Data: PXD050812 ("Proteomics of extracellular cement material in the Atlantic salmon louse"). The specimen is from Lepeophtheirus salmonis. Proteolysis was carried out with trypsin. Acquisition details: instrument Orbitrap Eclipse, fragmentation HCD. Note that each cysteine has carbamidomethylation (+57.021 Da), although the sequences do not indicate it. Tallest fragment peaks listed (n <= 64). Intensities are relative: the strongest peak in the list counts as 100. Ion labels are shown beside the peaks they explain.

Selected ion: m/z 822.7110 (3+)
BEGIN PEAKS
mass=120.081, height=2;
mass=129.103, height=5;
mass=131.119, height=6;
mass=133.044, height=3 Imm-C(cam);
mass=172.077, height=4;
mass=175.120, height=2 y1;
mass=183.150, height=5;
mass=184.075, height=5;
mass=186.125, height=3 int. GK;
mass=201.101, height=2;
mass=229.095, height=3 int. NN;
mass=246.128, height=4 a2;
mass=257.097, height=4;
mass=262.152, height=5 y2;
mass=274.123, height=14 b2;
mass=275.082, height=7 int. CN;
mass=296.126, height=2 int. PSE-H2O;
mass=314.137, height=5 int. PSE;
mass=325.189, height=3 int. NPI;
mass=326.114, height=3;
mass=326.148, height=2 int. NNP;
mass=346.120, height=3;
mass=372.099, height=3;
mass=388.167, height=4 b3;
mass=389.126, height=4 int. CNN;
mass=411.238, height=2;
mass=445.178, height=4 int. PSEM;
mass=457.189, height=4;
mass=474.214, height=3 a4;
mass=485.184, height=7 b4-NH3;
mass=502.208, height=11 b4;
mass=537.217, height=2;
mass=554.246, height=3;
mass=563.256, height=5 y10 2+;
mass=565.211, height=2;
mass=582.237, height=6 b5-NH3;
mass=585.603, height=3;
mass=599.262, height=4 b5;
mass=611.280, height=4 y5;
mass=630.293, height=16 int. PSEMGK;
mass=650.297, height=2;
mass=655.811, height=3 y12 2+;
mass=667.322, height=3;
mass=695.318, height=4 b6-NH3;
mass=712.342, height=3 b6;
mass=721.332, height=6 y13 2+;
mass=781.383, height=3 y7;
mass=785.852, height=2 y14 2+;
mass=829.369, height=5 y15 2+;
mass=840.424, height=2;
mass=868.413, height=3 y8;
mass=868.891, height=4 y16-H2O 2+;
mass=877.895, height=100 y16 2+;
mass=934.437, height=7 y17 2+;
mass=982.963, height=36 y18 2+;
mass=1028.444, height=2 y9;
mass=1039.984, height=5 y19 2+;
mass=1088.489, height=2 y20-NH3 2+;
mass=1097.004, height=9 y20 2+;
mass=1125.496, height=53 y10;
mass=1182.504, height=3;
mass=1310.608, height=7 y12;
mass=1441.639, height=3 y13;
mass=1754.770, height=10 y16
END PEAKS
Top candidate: LCNNPIPSEMGKPCSGLGYESR (firm)
PTMs: only the fixed ones; Formula: C102H164N30O35S3; Monoisotopic mass: 2465.1138 Da; Matched intensity: 85%; Cleavages seen: 16 of 21; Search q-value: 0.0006; Neutral mass: 2465.111 Da